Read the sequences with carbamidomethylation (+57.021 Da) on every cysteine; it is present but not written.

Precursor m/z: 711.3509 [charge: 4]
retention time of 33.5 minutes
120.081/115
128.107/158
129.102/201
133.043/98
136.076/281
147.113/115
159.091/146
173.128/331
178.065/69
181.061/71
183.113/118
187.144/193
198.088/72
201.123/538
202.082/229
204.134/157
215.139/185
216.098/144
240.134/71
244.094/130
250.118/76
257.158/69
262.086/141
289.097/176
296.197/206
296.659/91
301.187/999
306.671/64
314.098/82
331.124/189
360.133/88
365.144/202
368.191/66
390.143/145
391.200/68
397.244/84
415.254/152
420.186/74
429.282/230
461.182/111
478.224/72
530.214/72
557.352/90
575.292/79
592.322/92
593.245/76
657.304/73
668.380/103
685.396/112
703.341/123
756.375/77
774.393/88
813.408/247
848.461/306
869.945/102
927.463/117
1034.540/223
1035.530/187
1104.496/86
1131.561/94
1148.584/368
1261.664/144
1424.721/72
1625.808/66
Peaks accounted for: y1 (147.113), y2 (204.134), y3 (301.187), y4 (429.282), y6 (685.396), y7 (848.461), y8 (1034.540), y9 (1148.584), y10 (1261.664), y11 (1424.721), y13 (1625.808), y13++ (813.408), y14++ (869.945), y15++ (927.463), b2 (201.123), b4 (415.254), b6 (703.341), b10 (1104.496), y1-H2O (129.102), y9-NH3 (1131.561), b2-H2O (183.113), b3-H2O (296.197), b4-H2O (397.244), b7-H2O (756.375), a2 (173.128), TI-CO internal (187.144), SQ-H2O internal (198.088), SN internal (202.082), TI internal (215.139), SQ internal (216.098), QD internal (244.094), QK internal (257.158), TC internal (262.086), CQ internal (289.097), SQD internal (331.124), CQA internal (360.133), SNY internal (365.144), TCQ internal (390.143), NYL internal (391.200), YQQ internal (420.186), TCQA internal (461.182), imm(C(cam)) (133.043), imm(Y) (136.076), imm(W) (159.091)
Possible identities:
1) VTITCQASQDISNYLNWYQQKPGK [0.99]
PTMs: only the fixed ones
Precursor error: -0.4 ppm
Share of listed intensity explained: 82%
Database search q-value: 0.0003
Protein match: Immunoglobulin kappa variable 1-33 (IGKV1-33, P01594)
Protein's organism: Homo sapiens
Neutral mass: 2841.374 Da
Residues the ladder does not order: V1-T2, I3-T4, C5-Q6, A7-Q9, S12-N13

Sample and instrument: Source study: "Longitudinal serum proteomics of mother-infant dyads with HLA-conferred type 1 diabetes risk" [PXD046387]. Sample species: Homo sapiens. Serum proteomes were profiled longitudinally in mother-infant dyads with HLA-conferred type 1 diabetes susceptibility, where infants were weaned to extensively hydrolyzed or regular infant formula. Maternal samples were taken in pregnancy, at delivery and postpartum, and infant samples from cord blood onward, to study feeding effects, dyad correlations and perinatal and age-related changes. The sample: material: cord blood serum; clinical group: HLA-conferred type 1 diabetes risk; time: birth. The proteins underwent trypsin digestion. Recorded with HCD fragmentation (instrument: Q Exactive HF).